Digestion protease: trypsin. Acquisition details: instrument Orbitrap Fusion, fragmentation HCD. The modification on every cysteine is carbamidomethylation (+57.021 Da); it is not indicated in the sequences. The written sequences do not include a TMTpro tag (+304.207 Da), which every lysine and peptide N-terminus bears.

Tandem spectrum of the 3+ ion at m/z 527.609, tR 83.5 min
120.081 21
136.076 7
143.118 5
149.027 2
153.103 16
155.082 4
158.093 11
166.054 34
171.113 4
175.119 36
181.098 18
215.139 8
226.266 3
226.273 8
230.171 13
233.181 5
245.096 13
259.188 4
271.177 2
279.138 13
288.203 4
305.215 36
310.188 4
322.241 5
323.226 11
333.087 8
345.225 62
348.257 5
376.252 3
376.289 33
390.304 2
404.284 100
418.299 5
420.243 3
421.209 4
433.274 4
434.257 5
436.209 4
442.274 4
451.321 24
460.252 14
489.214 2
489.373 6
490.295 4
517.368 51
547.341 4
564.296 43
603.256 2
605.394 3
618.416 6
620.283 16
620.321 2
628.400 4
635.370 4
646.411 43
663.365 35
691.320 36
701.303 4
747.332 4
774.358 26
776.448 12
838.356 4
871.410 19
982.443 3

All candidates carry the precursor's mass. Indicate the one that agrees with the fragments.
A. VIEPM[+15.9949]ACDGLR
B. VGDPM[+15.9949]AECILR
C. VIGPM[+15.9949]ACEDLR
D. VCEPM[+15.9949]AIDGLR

VIEPM[+15.9949]ACDGLR, labeled A. Ion matches (b and y): 10 for A, 3 for B, 4 for C and 5 for D.

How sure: near certain
Marked peaks: 143.12 int GL-CO, 158.09 y1-NH3, 171.11 int GL, 175.12 y1, 245.10 int PM[+15.9949], 271.18 y2-NH3, 288.20 y2, 305.22 cleaved tag, 333.09 int CDG, 345.23 y3, 376.29 a1, 404.28 b1, 460.25 y4, 489.37 a2, 517.37 b2, 603.26 y5-NH3, 618.42 a3, 620.28 y5, 628.40 b3-H2O, 646.41 b3, 691.32 y6, 774.36 y7-CH4SO, 838.36 y7, 871.41 y8-CH4SO